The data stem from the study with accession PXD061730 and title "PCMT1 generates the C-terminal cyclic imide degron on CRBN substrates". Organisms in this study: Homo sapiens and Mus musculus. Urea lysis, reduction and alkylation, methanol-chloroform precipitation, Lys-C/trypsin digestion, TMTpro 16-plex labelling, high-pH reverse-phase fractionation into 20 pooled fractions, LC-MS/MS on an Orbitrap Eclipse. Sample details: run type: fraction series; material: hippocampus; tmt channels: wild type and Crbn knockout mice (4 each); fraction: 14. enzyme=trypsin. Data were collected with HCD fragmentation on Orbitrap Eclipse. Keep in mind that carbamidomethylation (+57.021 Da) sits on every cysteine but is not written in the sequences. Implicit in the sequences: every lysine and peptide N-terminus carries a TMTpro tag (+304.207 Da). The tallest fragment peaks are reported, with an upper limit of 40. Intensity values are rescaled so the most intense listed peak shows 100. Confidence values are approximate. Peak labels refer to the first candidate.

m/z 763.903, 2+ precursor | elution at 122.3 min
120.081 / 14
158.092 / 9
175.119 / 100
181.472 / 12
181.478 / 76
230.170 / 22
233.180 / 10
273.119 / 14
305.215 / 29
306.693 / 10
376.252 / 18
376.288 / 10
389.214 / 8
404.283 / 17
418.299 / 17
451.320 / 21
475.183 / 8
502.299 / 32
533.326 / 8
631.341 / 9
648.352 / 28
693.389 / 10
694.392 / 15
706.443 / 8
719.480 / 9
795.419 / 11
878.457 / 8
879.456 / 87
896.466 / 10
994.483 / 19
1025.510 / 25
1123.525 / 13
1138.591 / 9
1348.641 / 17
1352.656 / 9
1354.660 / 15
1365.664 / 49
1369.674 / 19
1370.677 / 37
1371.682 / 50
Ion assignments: 175.119 = y1 +R | 389.214 = y3 +VD | 502.299 = y4 +L | 631.341 = y5 +E | 879.456 = y7 +FT | 994.483 = y8 +D | 1123.525 = y9 +E | 404.283 = b1 +V | 533.326 = b2 +E | 648.352 = b3 +D | 795.419 = b4 +F | 896.466 = b5 +T | 1025.510 = b6 +E | 1138.591 = b7 +L | 158.092 = y1-NH3 | 273.119 = y2-NH3 | 878.457 = b5-H2O | 376.288 = a1 | 120.081 = imm. F | 305.215 = tag ion
Best hit: VEDFTELVDR (0.99)
Modifications: only the fixed ones
Formula: C61[13C]7H108N14[15N]2O23
Monoisotopic mass: 1525.7949 Da
Matched intensity: 52%
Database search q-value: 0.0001
Organism: Mus musculus
Measured neutral mass: 1525.791 Da
Order not fixed by the main ion series: V8-D9